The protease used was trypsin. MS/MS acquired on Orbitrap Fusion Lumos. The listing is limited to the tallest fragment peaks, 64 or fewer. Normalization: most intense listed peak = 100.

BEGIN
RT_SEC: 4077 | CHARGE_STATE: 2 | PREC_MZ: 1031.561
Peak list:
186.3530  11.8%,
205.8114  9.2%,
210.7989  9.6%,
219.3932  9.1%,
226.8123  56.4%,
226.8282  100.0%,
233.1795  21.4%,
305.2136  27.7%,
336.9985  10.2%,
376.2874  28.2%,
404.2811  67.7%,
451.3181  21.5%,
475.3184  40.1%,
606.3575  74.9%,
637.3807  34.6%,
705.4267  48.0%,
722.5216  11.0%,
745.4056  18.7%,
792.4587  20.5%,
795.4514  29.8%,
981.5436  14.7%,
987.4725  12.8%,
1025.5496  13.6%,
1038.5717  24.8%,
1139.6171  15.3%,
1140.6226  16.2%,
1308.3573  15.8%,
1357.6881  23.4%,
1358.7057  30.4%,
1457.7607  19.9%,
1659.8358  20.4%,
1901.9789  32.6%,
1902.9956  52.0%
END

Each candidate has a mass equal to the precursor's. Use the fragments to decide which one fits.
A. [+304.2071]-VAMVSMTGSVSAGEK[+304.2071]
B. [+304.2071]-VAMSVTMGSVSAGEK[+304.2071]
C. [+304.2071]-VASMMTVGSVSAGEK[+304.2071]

The answer is A. b and y ions matched in the spectrum: 12 for A, 9 for B and 7 for C.

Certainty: very strong, 99%
Assigned peaks:
intact tag 305.21
a1 376.29
b1 404.28
y1 451.32
b2 475.32
b3 606.36
y3 637.38
b4 705.43
b5 792.46
y5 795.45
y7 981.54
y8 1038.57
y9 1139.62
y9 M+1 1140.62
y11 1357.69